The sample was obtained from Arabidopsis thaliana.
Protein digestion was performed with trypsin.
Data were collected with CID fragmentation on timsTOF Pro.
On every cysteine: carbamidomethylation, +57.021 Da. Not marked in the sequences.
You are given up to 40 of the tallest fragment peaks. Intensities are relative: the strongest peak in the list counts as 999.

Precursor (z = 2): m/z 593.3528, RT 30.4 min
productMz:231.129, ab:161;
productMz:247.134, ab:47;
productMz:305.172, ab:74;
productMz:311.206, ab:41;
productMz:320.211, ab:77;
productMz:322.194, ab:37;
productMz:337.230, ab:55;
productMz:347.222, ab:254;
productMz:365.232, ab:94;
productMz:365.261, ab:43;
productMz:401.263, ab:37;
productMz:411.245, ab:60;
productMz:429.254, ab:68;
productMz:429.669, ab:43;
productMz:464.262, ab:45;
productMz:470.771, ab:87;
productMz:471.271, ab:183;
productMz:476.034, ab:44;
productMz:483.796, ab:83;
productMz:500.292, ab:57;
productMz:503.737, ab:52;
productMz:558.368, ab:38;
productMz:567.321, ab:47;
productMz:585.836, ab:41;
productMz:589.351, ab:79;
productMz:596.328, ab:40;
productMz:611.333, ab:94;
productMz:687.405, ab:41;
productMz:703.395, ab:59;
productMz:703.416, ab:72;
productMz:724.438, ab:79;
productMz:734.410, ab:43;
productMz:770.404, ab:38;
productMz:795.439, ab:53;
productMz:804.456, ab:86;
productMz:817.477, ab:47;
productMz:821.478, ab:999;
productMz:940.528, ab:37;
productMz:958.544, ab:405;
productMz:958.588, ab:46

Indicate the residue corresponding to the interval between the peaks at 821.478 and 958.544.
They sit 137.066 apart, and that matches histidine (H) (residue mass 137.059).

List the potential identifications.
VKHPLFAAFR
P(correct): 99%

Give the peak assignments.
mz,ion
322.194,y2+
464.262,y4+
611.333,y5+
821.478,y7+
411.245,y7++
958.544,y8+
365.232,b3+
804.456,y7-NH3+
347.222,b3-H2O+
337.230,a3+
429.254,int(PLFA)
500.292,int(PLFAA)